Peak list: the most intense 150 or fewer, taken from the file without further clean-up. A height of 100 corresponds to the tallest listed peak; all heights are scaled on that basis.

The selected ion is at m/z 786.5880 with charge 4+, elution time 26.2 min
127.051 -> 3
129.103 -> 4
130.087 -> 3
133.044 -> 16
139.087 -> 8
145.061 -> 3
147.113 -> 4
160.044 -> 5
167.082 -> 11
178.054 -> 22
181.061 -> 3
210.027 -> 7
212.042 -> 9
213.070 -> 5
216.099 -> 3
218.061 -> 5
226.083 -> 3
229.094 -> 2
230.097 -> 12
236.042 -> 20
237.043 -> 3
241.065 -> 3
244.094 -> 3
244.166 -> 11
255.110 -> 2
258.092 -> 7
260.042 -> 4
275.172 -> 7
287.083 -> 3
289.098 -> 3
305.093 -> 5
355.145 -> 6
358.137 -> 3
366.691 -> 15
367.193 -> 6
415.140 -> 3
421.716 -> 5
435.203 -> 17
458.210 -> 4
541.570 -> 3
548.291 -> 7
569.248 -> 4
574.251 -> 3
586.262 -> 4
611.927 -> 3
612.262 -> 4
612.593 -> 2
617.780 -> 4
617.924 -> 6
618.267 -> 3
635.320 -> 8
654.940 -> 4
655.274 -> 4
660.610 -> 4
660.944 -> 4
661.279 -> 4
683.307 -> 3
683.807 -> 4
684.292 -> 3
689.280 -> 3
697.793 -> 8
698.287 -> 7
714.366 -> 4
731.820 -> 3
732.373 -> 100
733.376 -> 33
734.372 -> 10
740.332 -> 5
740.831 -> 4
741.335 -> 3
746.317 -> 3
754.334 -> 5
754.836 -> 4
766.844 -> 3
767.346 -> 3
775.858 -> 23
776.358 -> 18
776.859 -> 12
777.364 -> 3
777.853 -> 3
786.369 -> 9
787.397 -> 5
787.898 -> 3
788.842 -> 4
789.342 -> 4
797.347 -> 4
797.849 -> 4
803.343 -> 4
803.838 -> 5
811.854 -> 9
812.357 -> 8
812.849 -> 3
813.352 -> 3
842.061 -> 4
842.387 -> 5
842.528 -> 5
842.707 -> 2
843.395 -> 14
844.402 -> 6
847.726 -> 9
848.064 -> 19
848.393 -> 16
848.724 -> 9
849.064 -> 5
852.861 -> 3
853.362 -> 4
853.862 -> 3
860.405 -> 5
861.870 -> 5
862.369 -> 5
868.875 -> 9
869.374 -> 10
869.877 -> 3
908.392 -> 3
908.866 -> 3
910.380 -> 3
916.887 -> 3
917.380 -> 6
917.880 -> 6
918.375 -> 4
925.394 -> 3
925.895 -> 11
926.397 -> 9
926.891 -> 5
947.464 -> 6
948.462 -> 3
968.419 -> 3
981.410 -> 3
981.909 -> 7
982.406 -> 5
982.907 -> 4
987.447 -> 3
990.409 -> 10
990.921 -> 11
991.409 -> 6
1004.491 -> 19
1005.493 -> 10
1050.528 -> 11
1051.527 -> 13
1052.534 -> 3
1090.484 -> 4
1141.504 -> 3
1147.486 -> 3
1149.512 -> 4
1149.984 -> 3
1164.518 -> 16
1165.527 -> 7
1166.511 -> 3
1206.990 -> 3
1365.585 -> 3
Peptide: C[Carbamidomethyl]PPGFTQHHTAC[Carbamidomethyl]IDNNEC[Carbamidomethyl]GSQPSLC[Carbamidomethyl]GAK
Posterior probability: 99%
Backbone bonds with an ion: 18 of 27 | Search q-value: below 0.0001 | Neutral mass: 3142.323 Da
Fragment assignments: 147.113 (y1); 275.172 (y3); 435.203 (y4); 548.291 (y5); 635.320 (y6); 732.373 (y7); 366.691 (y7++); 947.464 (y9); 1004.491 (y10); 1164.518 (y11); 258.092 (b2); 355.145 (b3); 925.394 (b8); 617.780 (b11++); 697.793 (b12++); 754.334 (b13++); 811.854 (b14++); 541.570 (b14+++); 868.875 (b15++); 925.895 (b16++); 990.409 (b17++); 660.610 (b17+++); 129.103 (y1-H2O); 130.087 (y1-NH3); 714.366 (y7-H2O); 421.716 (y8-H2O++); 1147.486 (y11-NH3); 574.251 (y11-NH3++); 689.280 (b12-NH3++); 803.343 (b14-NH3++); 916.887 (b16-H2O++); 917.380 (b16-NH3++); 981.410 (b17-H2O++); 981.909 (b17-NH3++); 133.044 (a1); 230.097 (a2); 127.051 (internal GS-H2O); 145.061 (internal GS); 216.099 (internal SQ); 218.061 (internal C[Carbamidomethyl]G); 226.083 (internal NE-H2O); 229.094 (internal NN); 244.094 (internal NE); 287.083 (internal C[Carbamidomethyl]GS-H2O); 289.098 (internal C[Carbamidomethyl]GA); 305.093 (internal C[Carbamidomethyl]GS); 358.137 (internal NNE); 458.210 (internal PSLC[Carbamidomethyl]); 367.193 (y7++ isotope); 660.944 (b17+++ isotope); 661.279 (b17+++ 2nd isotope); 733.376 (y7 isotope); 754.836 (b13++ isotope); 803.838 (b14-NH3++ isotope); 812.357 (b14++ isotope); 869.374 (b15++ isotope); 869.877 (b15++ 2nd isotope); 917.880 (b16-NH3++ isotope); 918.375 (b16-NH3++ 2nd isotope); 926.397 (b16++ isotope); 926.891 (b16++ 2nd isotope); 948.462 (y9 isotope); 982.406 (b17-NH3++ isotope); 982.907 (b17-NH3++ 2nd isotope); 1005.493 (y10 isotope); 1165.527 (y11 isotope)

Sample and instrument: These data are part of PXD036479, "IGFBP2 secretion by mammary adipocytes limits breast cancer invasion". The material is from Homo sapiens. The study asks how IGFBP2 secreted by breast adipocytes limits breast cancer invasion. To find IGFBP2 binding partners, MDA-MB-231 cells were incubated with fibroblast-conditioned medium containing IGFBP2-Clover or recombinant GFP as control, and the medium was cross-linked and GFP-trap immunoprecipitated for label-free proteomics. Sample details: material: conditioned medium; extract: GFP-trap immunoprecipitation after DTBP cross-linking. Cleavage enzyme: trypsin. Peptides were fragmented with HCD and the spectra were recorded on Q Exactive HF.